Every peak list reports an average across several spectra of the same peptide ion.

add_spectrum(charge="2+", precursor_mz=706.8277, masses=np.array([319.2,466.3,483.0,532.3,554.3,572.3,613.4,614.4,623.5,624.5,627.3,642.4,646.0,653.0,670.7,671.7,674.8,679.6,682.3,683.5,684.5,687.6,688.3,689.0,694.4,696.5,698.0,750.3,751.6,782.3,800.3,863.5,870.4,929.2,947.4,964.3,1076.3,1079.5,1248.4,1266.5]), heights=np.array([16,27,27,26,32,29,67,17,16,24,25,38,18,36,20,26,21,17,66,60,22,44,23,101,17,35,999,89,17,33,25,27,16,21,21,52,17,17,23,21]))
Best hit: EGFDTIHFFGDK (secure, 99%)
PTMs: none
Molecular formula: C66H89N15O20
Calculated mass: 1411.6408 Da
Matched intensity: 66%
Cleavages seen: 7 of 11
Protein's organism: Schizosaccharomyces pombe
Stretches of unproven order: G2-D4, G10-K12
Fragment ions: 319.2: y3; 466.3: y4; 483.0: y8++; 532.3: b5-H2O; 613.4: y5; 614.4: y5 M+1; 642.4: y11++; 698.0: precursor-H2O++; 750.3: y6; 782.3: b7-H2O; 800.3: b7; 863.5: y7; 964.3: y8; 1248.4: b11-H2O

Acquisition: The sample under study is from Schizosaccharomyces pombe. Tandem mass spectra were obtained by CID. MS2 resolution: low (0.5 m/z tolerance).